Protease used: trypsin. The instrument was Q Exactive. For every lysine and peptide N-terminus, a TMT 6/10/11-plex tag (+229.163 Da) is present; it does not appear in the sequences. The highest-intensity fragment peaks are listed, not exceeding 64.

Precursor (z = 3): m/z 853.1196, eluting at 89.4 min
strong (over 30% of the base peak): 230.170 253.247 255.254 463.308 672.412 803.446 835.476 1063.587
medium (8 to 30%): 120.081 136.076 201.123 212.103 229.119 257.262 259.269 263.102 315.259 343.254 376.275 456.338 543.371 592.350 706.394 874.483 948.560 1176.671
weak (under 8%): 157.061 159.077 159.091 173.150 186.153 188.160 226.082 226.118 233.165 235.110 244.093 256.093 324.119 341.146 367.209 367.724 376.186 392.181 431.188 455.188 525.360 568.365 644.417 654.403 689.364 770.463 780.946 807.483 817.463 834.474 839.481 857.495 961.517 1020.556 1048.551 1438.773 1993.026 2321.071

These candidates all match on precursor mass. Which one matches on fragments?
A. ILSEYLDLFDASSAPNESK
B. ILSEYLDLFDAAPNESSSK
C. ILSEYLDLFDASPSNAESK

A: ILSEYLDLFDASSAPNESK.

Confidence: confident, 99%
Fragment annotation: 120.081 = immonium F; 136.076 = immonium Y; 159.077 = int(AS); 201.123 = int(LS); 212.103 = int(PN); 226.082 = int(NE-H2O); 229.119 = int(LD); 230.170 = intact tag; 235.110 = int(FD-CO); 244.093 = int(NE); 263.102 = int(FD); 315.259 = a1; 341.146 = int(PNE); 343.254 = b1; 376.186 = int(DLF); 376.275 = y1; 392.181 = int(YLD); 456.338 = b2; 463.308 = y2; 525.360 = b3-H2O; 543.371 = b3; 592.350 = y3; 644.417 = a4; 654.403 = b4-H2O; 672.412 = b4; 689.364 = y4-NH3; 706.394 = y4; 803.446 = y5; 807.483 = a5; 817.463 = b5-H2O; 835.476 = b5; 874.483 = y6; 948.560 = b6; 961.517 = y7; 1048.551 = y8; 1063.587 = b7; 1176.671 = b8; 1438.773 = b10